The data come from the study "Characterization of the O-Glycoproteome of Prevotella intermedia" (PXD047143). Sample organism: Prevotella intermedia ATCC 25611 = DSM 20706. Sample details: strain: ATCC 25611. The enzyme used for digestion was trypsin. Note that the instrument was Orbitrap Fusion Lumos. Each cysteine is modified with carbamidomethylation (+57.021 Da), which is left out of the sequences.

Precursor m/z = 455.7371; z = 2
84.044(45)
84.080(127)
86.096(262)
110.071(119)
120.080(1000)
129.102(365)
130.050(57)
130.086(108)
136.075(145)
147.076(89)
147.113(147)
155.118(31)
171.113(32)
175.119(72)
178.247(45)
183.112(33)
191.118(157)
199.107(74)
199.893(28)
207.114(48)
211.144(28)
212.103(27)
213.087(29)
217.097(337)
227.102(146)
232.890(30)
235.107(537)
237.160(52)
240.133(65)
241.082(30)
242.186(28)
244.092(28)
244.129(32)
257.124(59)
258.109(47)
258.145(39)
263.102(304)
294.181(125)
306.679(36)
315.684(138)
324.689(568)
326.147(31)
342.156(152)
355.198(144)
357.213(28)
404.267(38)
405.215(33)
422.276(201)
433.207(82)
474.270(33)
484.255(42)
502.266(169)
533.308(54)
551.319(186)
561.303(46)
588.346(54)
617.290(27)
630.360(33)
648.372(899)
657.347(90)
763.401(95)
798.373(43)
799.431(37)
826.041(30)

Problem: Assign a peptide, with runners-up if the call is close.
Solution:
  FDPEKFK	99%

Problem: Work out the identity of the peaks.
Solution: 120.080 F immonium, 648.372 y5, 324.689 y5^2, 235.107 a2, 129.102 y1-H2O, 263.102 b2, 422.276 y3, 551.319 y4, 502.266 int PEKF, 147.113 y1, 227.102 int PE, 355.198 int PEK, 315.684 y5-H2O^2, 84.080 K-NH3 immonium, 294.181 y2, 130.086 y1-NH3, 763.401 y6, 199.107 int PE-CO, 240.133 int EK-H2O, 533.308 y4-H2O, 84.044 E-H2O immonium, 258.145 int EK, 404.267 y3-H2O, 630.360 y5-H2O, 405.215 int EKF, 213.087 int DP, 617.290 b5

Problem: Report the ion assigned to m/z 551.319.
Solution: m/z 551.319 is labelled y4, which refers to the last 4 residues (EKFK), charge 1+.

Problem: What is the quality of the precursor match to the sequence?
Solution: The calculated m/z comes out at 455.7371, for an error of 0.0 ppm.

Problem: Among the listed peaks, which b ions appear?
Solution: b2 and b5.